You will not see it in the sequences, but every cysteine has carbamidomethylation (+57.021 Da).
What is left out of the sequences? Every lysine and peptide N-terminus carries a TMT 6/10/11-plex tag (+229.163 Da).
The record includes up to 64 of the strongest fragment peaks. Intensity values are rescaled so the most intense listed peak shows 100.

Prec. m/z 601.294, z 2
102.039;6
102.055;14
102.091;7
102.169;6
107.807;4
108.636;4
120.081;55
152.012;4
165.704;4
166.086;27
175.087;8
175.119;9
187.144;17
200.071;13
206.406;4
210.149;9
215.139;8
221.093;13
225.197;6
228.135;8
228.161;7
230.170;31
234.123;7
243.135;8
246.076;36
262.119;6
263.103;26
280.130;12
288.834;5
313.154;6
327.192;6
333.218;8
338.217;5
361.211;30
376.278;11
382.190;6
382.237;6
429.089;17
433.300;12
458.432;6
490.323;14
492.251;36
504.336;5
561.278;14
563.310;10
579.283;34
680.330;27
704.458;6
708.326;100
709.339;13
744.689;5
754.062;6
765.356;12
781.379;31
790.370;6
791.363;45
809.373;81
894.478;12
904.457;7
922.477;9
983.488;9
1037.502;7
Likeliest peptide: MMSETLNF - almost certain
Mods: only the fixed ones
Intensity explained: 63%
Backbone bonds with an ion: 7 of 7
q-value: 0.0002
Taxon: Rattus norvegicus
Residues the ladder does not order: none
What each peak is: {"166.086": "y(1)", "280.130": "y(2)", "361.211": "b(1)", "492.251": "b(2)", "579.283": "b(3)", "708.326": "b(4)", "809.373": "b(5)", "262.119": "y(2)-H2O", "263.103": "y(2)-NH3", "561.278": "b(3)-H2O", "791.363": "b(5)-H2O", "333.218": "a(1)", "680.330": "a(4)", "781.379": "a(5)", "187.144": "int. TL-CO", "215.139": "int. TL", "228.135": "int. LN", "102.055": "imm. E", "120.081": "imm. F", "230.170": "intact tag"}

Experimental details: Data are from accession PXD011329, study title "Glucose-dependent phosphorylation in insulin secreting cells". Sample origin: Rattus norvegicus. Sample conditions: strain: INS-1E; material: cell lysate; medium: Krebs-Ringer bicarbonate HEPES buffer; multiplexed conditions: high glucose 16.7 mM and low glucose 2.5 mM at 5, 30 and 60 min. Proteins were proteolysed with trypsin. The experiment used LTQ Orbitrap Elite as its mass spectrometer.